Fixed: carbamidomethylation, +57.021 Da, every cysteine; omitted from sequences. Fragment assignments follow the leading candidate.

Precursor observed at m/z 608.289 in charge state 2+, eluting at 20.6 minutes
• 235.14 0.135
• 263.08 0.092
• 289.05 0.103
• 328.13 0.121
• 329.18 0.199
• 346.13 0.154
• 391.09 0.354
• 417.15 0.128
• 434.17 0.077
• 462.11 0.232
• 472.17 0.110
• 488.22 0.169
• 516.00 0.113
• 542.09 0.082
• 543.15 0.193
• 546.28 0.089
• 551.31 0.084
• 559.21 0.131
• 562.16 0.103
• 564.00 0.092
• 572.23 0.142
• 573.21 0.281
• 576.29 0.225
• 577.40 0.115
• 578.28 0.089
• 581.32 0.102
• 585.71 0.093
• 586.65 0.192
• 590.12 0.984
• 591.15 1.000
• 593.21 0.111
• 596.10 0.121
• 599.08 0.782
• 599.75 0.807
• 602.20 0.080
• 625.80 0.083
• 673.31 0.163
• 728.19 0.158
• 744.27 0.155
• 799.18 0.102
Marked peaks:
ion	m/z
precursor-18^2+	599.75
b6	543.15
y4	488.22
y6	673.31
b8	728.19
y7	744.27
y5	559.21
y3	417.15
b5	472.17
y2	289.05
b9	799.18
First choice: (+26.02)-SATDAANAAQNR
Confidence in the match: 85%
Next best: something else, 15%
Calculated monoisotopic mass: 1214.5640 Da; Cleavages seen: 6 of 11; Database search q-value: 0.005; Protein match: Outer membrane protein assembly factor BamC (bamC, P0A903); Location: 212-223; Protein's organism: Escherichia coli; Precursor neutral mass: 1214.563 Da

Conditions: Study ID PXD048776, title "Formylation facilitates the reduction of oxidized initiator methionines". Taxon: Escherichia coli. The sample: method: C18 nanoLC, Orbitrap Fusion Lumos, positive mode, DDA CID. Enzymatic digestion was performed using trypsin. Fragmentation mode: CID. Fragment masses are of low resolution, good to about 0.5 m/z.